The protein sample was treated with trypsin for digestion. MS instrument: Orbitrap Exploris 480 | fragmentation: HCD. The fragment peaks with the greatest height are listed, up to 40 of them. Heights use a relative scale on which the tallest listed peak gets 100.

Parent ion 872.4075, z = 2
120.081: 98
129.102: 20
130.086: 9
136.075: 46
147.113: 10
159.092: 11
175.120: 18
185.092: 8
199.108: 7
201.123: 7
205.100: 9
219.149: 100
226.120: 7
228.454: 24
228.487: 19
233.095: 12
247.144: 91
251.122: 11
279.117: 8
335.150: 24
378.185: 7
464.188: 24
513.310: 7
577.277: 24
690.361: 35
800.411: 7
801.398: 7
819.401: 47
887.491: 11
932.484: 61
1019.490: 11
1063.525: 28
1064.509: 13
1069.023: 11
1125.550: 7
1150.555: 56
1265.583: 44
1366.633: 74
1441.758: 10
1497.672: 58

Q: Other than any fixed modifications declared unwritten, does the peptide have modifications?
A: The answer is no.

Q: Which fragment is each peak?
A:
  175.12 y(1)
  335.15 y(3)
  464.19 y(4)
  577.28 y(5)
  690.36 y(6)
  819.40 y(7)
  932.48 y(8)
  1063.53 y(9)
  1150.56 y(10)
  1265.58 y(11)
  1366.63 y(12)
  1497.67 y(13)
  247.14 b(2)
  378.19 b(3)
  801.40 y(7)-H2O
  219.15 a(2)
  205.10 internal-MT-CO
  233.10 internal-MT
  251.12 internal-FM-CO
  279.12 internal-FM
  120.08 imm(F)

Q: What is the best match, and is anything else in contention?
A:
1) VFMTDSMLELLECGR, very high

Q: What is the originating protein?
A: Unconventional myosin-XIX (MYO19, Q96H55), residues 743 to 757.